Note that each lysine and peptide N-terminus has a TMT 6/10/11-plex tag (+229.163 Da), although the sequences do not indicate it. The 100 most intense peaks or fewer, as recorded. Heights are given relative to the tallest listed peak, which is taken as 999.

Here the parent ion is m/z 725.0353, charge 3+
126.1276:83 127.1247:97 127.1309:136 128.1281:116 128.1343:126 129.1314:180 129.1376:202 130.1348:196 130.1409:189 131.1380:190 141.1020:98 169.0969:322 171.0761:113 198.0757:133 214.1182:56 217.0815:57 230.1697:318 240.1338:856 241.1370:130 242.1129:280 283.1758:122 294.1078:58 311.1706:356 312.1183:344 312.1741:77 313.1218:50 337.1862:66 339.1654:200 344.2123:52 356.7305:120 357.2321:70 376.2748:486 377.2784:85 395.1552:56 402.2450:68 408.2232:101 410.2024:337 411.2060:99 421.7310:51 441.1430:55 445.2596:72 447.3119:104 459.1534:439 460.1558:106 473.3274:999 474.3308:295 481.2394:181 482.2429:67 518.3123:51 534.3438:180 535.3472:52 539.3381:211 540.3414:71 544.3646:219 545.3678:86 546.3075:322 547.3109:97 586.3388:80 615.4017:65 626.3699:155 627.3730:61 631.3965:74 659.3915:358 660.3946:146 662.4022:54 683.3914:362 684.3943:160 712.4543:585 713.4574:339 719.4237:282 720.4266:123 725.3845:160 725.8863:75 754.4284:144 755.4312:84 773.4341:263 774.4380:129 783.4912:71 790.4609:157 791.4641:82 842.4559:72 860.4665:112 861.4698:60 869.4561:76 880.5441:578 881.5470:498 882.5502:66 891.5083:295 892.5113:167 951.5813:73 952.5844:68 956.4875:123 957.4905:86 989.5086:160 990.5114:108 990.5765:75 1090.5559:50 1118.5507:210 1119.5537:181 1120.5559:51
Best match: TNTINSEEVSDAGSYK (almost certain, 99%)
Chemical formula: C86[13C]8H151N21[15N]2O35
Monoisotopic mass: 2172.0952 Da
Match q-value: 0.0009
From protein: SD10334p (unc-45, Q960B1)
Protein's organism: Drosophila melanogaster
Peak annotations:
mz,ion
376.2748,y1
539.3381,y2
626.3699,y3
683.3914,y4
754.4284,y5
869.4561,y6
956.4875,y7
445.2596,b2
546.3075,b3
659.3915,b4
773.4341,b5
860.4665,b6
989.5086,b7
1118.5507,b8
842.4559,b6-H2O
518.3123,a3
631.3965,a4
1090.5559,a8
230.1697,cleaved tag
126.1276,reporter
127.1247,reporter
127.1309,reporter
128.1281,reporter
128.1343,reporter
129.1314,reporter
129.1376,reporter
130.1348,reporter
130.1409,reporter
131.1380,reporter
377.2784,y1 13C
540.3414,y2 13C
547.3109,b3 13C
627.3730,y3 13C
660.3946,b4 13C
684.3943,y4 13C
755.4312,y5 13C
774.4380,b5 13C
861.4698,b6 13C
957.4905,y7 13C
990.5114,b7 13C
1119.5537,b8 13C
1120.5559,b8 13C2

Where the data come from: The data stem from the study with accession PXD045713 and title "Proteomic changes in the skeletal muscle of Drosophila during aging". Origin (species): Drosophila melanogaster. Thoraces (50 per sample) homogenised in 8 M urea, LysC/trypsin digestion, TMT 10-plex labelling, pooled, basic pH reverse-phase fractionation, acidic pH C18 nanoLC-MS/MS on Orbitrap Fusion, data-dependent HCD. Recorded for this sample: run type: fraction series; strain: w1118; material: thorax (skeletal muscle), male; mixed conditions: age 1 week and 8 weeks; fraction: 4. The sample was digested using trypsin. The spectra come from Orbitrap Fusion, and fragmentation was by HCD.